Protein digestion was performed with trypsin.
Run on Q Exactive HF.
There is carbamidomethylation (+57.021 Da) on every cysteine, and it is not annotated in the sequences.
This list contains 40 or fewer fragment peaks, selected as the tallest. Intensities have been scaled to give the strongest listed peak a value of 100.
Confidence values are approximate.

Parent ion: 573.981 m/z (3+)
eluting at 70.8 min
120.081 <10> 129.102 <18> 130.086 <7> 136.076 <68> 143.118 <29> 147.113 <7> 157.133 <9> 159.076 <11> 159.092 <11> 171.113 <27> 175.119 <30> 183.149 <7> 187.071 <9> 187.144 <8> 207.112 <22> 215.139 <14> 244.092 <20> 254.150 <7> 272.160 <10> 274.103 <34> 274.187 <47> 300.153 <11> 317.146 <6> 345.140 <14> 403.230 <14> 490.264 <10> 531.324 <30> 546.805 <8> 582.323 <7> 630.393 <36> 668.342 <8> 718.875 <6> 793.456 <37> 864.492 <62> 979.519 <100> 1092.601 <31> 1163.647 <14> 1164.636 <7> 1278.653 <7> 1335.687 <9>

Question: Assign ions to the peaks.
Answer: imm(Y) = 136.076 | a2+ = 143.118 | int TG = 159.076 | b2+ = 171.113 | y1+ = 175.119 | int DA = 187.071 | int LT-CO = 187.144 | int LT = 215.139 | int GDA = 244.092 | int GLT-H2O = 254.150 | int GLT = 272.160 | int TGD = 274.103 | y2+ = 274.187 | int DAL = 300.153 | int TGDA = 345.140 | y8++ = 490.264 | y9++ = 546.805 | y10++ = 582.323 | y12++ = 668.342 | y13++ = 718.875 | y8+ = 979.519 | y9+ = 1092.601 | y10+ = 1163.647 | y12+ = 1335.687

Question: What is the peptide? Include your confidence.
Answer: LGLTGDALEAYVKDVR (99%)

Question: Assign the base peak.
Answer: m/z 979.519, ion y8+, the last 8 residues (EAYVKDVR), charge 1+.